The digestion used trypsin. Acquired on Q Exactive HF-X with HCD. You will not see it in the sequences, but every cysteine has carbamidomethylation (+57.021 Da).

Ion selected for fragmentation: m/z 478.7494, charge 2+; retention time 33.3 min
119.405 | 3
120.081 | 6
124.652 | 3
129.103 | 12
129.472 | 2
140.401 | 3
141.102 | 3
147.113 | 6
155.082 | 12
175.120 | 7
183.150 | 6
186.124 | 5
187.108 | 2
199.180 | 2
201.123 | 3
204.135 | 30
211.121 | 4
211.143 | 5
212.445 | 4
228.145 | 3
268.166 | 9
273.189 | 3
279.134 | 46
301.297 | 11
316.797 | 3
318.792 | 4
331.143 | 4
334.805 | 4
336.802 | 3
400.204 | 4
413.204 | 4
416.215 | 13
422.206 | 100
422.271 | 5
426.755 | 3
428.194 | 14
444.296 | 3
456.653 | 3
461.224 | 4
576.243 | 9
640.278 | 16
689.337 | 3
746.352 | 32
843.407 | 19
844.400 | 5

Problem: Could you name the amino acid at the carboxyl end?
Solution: K (lysine).

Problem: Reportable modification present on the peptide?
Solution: No reportable modification.

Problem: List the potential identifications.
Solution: IPGLCPDGK
Est. probability: 99%

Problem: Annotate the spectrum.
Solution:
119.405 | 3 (unknown)
120.081 | 6 (unknown)
124.652 | 3 (unknown)
129.103 | 12 (y1-18)
129.472 | 2 (unknown)
140.401 | 3 (unknown)
141.102 | 3 (unknown)
147.113 | 6 (y1)
155.082 | 12 (internal PG)
175.120 | 7 (unknown)
183.150 | 6 (a2)
186.124 | 5 (y2-18)
187.108 | 2 (y2-17)
199.180 | 2 (unknown)
201.123 | 3 (unknown)
204.135 | 30 (y2)
211.121 | 4 (unknown)
211.143 | 5 (b2)
212.445 | 4 (unknown)
228.145 | 3 (unknown)
268.166 | 9 (b3)
273.189 | 3 (unknown)
279.134 | 46 (unknown)
301.297 | 11 (unknown)
316.797 | 3 (unknown)
318.792 | 4 (unknown)
331.143 | 4 (internal GLC)
334.805 | 4 (unknown)
336.802 | 3 (unknown)
400.204 | 4 (unknown)
413.204 | 4 (y8-18^2)
416.215 | 13 (y4)
422.206 | 100 (y8^2)
422.271 | 5 (unknown)
426.755 | 3 (unknown)
428.194 | 14 (internal PGLC)
444.296 | 3 (unknown)
456.653 | 3 (unknown)
461.224 | 4 (unknown)
576.243 | 9 (y5)
640.278 | 16 (internal PGLCPD)
689.337 | 3 (y6)
746.352 | 32 (y7)
843.407 | 19 (y8)
844.400 | 5 (unknown)

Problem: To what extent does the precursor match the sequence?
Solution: Using the theoretical m/z of 478.7471, one obtains an error of +4.7 ppm.

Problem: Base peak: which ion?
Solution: m/z 422.206 is due to y8^2, that is, the last 8 residues (PGLCPDGK), charge 2+.

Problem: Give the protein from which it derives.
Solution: Cartilage intermediate layer protein 1 (CILP, O75339), residues 264 to 272.